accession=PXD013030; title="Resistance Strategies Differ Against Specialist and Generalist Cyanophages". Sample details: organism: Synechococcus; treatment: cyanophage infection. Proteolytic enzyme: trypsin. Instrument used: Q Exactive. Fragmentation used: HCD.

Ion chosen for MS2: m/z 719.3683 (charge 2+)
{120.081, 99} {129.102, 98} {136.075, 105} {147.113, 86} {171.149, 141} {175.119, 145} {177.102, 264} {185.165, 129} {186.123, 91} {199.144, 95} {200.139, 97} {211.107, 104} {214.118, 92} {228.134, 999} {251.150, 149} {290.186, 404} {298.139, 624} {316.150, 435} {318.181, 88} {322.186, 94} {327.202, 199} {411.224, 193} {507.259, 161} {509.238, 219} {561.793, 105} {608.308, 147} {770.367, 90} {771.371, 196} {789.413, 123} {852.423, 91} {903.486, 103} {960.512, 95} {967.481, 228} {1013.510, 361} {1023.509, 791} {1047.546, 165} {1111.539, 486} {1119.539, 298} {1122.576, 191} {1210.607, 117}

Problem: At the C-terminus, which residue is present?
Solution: Lysine, K.

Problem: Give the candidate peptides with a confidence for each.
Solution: INVSGPVYVGGM(+15.99)TK [90%]

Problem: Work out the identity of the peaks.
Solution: y1-18 at 129.102, imm(Y) at 136.075, y1 at 147.113, a2 at 200.139, b2-17 at 211.107, int VGG at 214.118, b2 at 228.134, b3 at 327.202, y5 at 509.238, y6 at 608.308, y7 at 771.371, y8-18 at 852.423, y9-64 at 903.486, y10-64 at 960.512, y9 at 967.481, y11-64 at 1047.546, y11 at 1111.539, y12 at 1210.607

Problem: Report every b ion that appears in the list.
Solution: b2 and b3.